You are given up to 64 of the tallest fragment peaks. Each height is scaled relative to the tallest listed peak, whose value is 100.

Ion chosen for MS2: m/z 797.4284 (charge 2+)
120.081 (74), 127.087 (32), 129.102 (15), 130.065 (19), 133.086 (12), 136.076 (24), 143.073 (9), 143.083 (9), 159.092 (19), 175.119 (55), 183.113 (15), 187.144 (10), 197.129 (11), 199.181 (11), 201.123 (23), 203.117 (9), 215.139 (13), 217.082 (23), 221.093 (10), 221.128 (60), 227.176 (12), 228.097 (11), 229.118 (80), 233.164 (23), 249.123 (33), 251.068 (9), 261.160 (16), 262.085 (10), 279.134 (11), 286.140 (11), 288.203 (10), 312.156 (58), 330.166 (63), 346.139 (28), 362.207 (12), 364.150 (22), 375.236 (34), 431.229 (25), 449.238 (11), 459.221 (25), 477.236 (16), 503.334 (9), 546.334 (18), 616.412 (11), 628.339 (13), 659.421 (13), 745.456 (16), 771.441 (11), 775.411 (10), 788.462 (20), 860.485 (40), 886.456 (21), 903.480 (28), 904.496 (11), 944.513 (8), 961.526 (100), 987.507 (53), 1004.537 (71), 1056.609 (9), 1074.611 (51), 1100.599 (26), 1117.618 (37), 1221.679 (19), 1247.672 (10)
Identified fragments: 175.119 [y(1) +R], 288.203 [y(2) +L], 375.236 [y(3) +S], 546.334 [y(4) +K[Carbamyl]], 659.421 [y(5) +L], 788.462 [y(6) +E], 903.480 [y(7) +D], 1004.537 [y(8) +T], 1117.618 [y(9) +L], 229.118 [b(2) +LD], 330.166 [b(3) +T], 477.236 [b(4) +F], 771.441 [y(6)-NH3], 886.456 [y(7)-NH3], 987.507 [y(8)-NH3], 1100.599 [y(9)-NH3], 1247.672 [y(10)-NH3], 312.156 [b(3)-H2O], 459.221 [b(4)-H2O], 201.123 [a(2)], 449.238 [a(4)], 187.144 [int(LT-CO)], 197.129 [int(LT-H2O)], 215.139 [int(LT)], 217.082 [int(DT)], 221.128 [int(TF-CO)], 233.164 [int(FL-CO)], 249.123 [int(TF)], 261.160 [int(FL)], 346.139 [int(DTF-H2O)], 362.207 [int(TFL)], 364.150 [int(DTF)], 120.081 [imm. F]
First choice: LDTFLTDELK[Carbamyl]SLR
Confidence: fairly high, 90%
Modified residues: carbamylation on K10 | Precursor error: +0.8 ppm | Intensity explained: 64% | Backbone bonds with an ion: 11 of 12 | Organism: Salpingoeca rosetta | Observed mass: 1592.842 Da | Order not shown by the fragments: L1-D2

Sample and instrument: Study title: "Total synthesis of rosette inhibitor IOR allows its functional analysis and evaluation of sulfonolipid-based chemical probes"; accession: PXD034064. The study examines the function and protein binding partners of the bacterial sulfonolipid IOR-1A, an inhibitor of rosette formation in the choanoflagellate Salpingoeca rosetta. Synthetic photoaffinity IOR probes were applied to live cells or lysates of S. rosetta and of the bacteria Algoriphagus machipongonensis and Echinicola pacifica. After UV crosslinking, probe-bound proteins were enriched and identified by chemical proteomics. Proteins were cut into peptides with trypsin.